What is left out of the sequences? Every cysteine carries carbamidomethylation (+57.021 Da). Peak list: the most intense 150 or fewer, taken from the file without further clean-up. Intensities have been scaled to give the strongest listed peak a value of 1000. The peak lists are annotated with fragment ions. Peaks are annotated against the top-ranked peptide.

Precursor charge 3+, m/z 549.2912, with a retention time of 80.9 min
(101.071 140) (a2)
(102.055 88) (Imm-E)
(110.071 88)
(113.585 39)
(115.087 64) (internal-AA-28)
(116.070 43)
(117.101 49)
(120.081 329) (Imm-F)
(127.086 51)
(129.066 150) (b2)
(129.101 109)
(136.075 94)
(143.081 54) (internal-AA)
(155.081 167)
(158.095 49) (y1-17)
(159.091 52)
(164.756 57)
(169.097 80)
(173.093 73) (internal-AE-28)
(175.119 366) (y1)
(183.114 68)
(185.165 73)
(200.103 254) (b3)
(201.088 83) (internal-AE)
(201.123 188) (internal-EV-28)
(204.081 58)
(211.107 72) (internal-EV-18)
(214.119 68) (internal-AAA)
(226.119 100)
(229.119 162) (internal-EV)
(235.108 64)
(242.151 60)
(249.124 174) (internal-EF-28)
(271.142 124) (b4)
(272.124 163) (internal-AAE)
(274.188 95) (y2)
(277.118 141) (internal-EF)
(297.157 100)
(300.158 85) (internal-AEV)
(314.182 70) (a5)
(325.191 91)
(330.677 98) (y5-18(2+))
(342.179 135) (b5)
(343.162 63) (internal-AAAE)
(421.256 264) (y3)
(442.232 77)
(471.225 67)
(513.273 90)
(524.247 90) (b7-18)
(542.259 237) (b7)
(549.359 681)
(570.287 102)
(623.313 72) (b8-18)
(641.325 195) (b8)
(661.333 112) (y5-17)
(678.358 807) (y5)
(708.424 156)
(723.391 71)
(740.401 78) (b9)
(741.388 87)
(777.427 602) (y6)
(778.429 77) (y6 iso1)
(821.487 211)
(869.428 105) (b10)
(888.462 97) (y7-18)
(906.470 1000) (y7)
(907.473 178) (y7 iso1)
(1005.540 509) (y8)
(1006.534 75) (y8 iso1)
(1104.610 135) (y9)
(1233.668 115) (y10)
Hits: {"GAAAAAEVVEVQEFVR": "near certain"}
Mods: none | Precursor error: +2.8 ppm | Backbone bonds with an ion: 13 of 15 | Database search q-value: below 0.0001 | Taxon: Toxoplasma gondii | Order taken from the database: G1-A2, Q12-E13

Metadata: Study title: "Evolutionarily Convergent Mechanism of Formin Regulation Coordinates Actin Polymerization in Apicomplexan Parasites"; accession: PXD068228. Sample from Toxoplasma gondii ME49. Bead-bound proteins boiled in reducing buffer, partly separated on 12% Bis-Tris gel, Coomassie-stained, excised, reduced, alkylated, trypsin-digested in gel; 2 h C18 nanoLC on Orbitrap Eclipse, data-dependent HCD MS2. The sample: strain: ME49; extract: in-gel tryptic digest. The proteins underwent trypsin digestion. Source instrument: Orbitrap Eclipse.